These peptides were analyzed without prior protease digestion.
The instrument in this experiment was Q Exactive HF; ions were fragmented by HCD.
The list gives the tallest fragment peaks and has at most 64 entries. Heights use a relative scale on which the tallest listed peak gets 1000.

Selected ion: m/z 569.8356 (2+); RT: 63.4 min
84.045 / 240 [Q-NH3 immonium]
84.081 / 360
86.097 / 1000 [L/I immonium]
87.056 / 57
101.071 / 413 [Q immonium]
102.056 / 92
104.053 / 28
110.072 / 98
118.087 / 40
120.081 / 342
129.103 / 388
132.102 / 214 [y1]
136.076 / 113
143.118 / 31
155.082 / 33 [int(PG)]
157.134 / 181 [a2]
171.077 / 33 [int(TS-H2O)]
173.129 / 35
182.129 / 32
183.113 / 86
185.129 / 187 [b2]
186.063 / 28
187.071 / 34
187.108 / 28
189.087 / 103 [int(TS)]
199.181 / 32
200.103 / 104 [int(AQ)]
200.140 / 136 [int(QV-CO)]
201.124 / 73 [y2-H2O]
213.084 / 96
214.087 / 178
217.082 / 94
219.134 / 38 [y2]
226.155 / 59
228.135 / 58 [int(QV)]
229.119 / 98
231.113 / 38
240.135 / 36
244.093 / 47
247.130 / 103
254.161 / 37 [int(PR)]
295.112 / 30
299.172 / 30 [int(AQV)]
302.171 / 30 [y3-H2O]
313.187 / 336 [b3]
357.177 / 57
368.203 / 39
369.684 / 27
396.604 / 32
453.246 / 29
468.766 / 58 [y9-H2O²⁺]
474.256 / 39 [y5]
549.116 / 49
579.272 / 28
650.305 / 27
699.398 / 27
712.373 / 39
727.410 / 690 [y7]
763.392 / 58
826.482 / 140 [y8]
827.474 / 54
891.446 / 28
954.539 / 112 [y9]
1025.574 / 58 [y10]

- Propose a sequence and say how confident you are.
  IAQVPRPGTSL
Est. probability: 99%
Next best: none close

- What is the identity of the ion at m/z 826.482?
  At m/z 826.482 the ion is y8, which denotes the last 8 residues (VPRPGTSL), charge 1+.